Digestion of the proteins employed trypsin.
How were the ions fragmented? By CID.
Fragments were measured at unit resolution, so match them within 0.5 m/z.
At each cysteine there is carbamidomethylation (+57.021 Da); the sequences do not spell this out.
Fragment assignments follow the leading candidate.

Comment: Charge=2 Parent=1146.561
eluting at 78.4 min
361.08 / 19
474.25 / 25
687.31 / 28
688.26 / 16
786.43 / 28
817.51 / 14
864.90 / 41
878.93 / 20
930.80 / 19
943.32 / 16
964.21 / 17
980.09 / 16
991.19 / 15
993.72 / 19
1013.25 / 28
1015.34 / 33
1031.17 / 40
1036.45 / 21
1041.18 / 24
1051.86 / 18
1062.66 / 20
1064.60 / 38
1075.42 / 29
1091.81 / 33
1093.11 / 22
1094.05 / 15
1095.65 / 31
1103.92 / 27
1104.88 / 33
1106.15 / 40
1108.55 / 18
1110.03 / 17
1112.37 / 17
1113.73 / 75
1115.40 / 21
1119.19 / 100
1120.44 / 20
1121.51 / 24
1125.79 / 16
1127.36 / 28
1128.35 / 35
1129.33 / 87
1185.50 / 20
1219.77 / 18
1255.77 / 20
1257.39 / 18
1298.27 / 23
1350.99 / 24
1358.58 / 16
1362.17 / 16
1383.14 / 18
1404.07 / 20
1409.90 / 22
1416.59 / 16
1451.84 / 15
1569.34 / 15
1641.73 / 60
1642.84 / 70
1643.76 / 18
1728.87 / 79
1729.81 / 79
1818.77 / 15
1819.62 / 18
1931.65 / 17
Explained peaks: 361.08 y2 +WR, 474.25 y3 +I, 687.31 y5 +NV, 786.43 y6 +V, 1641.73 y14, 1728.87 y15 +S, 864.90 y15^2+, 1818.77 b17, 688.26 y5 iso1, 1642.84 y14 iso1, 1729.81 y15 iso1, 1819.62 b17 iso1
ID: YDTAISPEASQDDLVNVIWR (prob. 90%)
Modifications: none | Chemical formula: C101H154N26O35 | Share of listed intensity explained: 26% | Cleavages seen: 6 of 19 | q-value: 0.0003 | Residues whose order the peaks leave open: Y1-I5, P7-L14, N16-V17, W19-R20